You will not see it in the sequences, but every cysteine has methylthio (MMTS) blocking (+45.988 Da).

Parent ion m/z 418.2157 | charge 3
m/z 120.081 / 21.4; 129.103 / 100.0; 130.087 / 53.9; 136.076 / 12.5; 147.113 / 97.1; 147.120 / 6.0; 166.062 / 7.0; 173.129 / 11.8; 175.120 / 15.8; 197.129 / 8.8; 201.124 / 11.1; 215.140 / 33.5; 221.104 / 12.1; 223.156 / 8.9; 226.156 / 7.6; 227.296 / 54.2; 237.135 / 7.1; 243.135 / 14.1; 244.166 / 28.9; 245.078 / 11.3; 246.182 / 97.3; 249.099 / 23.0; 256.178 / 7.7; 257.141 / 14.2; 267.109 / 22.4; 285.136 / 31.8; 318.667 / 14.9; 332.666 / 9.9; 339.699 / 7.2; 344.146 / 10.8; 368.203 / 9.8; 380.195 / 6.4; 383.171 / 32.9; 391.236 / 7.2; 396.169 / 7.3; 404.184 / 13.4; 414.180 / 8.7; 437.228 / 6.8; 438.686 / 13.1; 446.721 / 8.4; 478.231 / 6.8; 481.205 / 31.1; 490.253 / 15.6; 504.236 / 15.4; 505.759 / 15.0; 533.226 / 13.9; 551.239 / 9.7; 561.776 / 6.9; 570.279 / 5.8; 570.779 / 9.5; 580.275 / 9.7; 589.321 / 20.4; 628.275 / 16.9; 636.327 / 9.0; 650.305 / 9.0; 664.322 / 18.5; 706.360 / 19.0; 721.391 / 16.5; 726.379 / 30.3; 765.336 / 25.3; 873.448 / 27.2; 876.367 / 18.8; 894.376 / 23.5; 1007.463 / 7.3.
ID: IEHFHVEDVK
Confidence in the match: confident
Next best: none close
Chemical formula: C57H85N15O17
Precursor mass error: +0.4 ppm
Bonds covered: 9 of 9
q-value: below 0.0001
Neutral mass: 1251.625 Da
Order taken from the database: none
Ion assignments: F immonium = 120.081; y1-H2O+ = 129.103; y1-NH3+ = 130.087; y1+ = 147.113; a2+ = 215.140; internal HV = 237.135; b2+ = 243.135; internal ED = 245.078; y2+ = 246.182; internal EH-H2O = 249.099; internal HF-CO = 257.141; internal EH = 267.109; internal HF = 285.136; b5++ = 332.666; internal VED = 344.146; b3+ = 380.195; internal EHF-H2O = 396.169; internal EHF = 414.180; y7++ = 437.228; b7++ = 446.721; internal HVED = 481.205; y4+ = 490.253; b8++ = 504.236; y8++ = 505.759; internal EHFH = 551.239; y9++ = 570.279; y5+ = 589.321; a5+ = 636.327; b5+ = 664.322; y6+ = 726.379; y7+ = 873.448; b8+ = 1007.463

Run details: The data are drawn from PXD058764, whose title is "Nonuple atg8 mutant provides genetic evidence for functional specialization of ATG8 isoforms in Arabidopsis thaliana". Taxon: Arabidopsis thaliana. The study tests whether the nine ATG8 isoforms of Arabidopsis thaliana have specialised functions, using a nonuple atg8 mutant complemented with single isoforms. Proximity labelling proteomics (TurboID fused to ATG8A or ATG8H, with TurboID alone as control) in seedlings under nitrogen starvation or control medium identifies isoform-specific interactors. Recorded for this sample: strain: Col-0; material: seedlings, 7-day-old; extract: streptavidin pull-down of biotinylated proteins, on-bead trypsin digest. Proteins were subjected to digestion with trypsin. Mass spectrometer Orbitrap Exploris 480, fragmentation HCD.